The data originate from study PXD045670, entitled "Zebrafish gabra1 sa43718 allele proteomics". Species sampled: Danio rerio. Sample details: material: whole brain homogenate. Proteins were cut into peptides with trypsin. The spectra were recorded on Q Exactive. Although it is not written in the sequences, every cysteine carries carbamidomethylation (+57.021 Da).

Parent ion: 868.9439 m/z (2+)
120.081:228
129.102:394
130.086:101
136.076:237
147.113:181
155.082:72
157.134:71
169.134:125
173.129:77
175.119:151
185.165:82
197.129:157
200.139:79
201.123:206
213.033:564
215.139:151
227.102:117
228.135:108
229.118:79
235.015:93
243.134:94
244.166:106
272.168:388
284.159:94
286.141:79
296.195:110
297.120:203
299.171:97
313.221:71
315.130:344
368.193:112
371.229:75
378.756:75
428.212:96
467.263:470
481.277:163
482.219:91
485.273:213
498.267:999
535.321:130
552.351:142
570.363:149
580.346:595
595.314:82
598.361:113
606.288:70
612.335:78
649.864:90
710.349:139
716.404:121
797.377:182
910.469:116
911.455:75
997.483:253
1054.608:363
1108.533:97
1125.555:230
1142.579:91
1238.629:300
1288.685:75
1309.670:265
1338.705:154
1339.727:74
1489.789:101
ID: EANIALQSLSPDPEPR [99%]
Molecular formula: C74H121N21O27 | Calculated monoisotopic mass: 1735.8741 Da | Precursor error: -0.5 ppm | Explained intensity: 37% | Bonds covered: 11 of 15 | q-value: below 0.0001 | Species: Danio rerio | Order not fixed by the main ion series: E1-N3, P11-D12, P13-E14
Peak labels:
y1	175.119
y2	272.168
b3-H2O	297.120
int ANI	299.171
b3	315.130
b4	428.212
b5-NH3	482.219
y4	498.267
b6-NH3	595.314
b6	612.335
y6	710.349
y7	797.377
y8	910.469
y9	997.483
y10-NH3	1108.533
y10	1125.555
y11	1238.629
y12	1309.670